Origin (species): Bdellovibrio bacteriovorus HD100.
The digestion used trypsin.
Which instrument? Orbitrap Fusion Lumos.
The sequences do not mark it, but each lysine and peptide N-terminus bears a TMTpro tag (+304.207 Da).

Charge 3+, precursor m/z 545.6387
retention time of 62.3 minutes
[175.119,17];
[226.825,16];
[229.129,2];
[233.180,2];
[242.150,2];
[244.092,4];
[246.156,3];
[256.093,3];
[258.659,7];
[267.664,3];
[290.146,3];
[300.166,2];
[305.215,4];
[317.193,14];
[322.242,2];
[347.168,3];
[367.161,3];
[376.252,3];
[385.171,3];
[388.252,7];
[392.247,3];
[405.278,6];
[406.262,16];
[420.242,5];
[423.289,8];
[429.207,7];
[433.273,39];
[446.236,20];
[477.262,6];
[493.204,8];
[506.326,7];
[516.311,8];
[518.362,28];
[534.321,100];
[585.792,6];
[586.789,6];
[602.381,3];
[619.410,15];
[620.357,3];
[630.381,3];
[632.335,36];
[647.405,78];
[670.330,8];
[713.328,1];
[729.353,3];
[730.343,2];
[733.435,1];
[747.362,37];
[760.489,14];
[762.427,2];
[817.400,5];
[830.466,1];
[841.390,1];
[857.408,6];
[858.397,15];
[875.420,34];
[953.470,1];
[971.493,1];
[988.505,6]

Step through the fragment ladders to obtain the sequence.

The precursor's neutral mass is 1633.894 Da, given m/z 545.6387 and charge 3+.

The y series goes from the C-terminus, and its starting value is water plus a proton (19.018):
y1 175.119: +156.101 = R
y2 246.156: +71.037 = A
y3 317.193: +71.037 = A
y4 446.236: +129.043 = E
y? 632.335: +186.099 = a gap that may be W, or S + V (this step gives no order)
y? 747.362: +115.027 = D
y? 875.420: +128.058 = Q
y? 988.505: +113.085 = L/I
Step from the final y ion to the whole peptide (MH+): 646.40 = a gap that may be R + W, after taking off the terminal +304.21 (this step gives no order)

b-ion ladder, read starting at the N-terminus, from a single proton (1.007):
b1 406.262: +405.255 = T with the terminal +304.21
b2 534.321: +128.059 = Q
b3 647.405: +113.084 = L/I
b4 760.489: +113.084 = L/I

Combined: TQLLQD[186.099 Da]EAAR. These steps give only the mass of each gap. Mass does not tell L from I, so L stands for either.

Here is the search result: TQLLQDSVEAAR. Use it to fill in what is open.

186.099: SV, 186.100 by calculation
Total: 1633.896 Da calculated, 1633.894 Da from the precursor.

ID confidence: high
Fragment ions:
- b2, 534.321
- b3, 647.405
- y7, 747.362
- y6, 632.335
- y8, 875.420
- y4, 446.236
- y1, 175.119
- b1, 406.262
- a3, 619.410
- y8-NH3, 858.397
- y3, 317.193
- b4, 760.489
- b2-H2O, 516.311
- y4-NH3, 429.207
- a2, 506.326
- y8-H2O, 857.408
- y9, 988.505
- int. QD, 244.092
- whole tag, 305.215
- b3-NH3, 630.381
- y7-H2O, 729.353
- y2, 246.156
- y3-NH3, 300.166
- y7-NH3, 730.343
- int. QL, 242.150
- y2-NH3, 229.129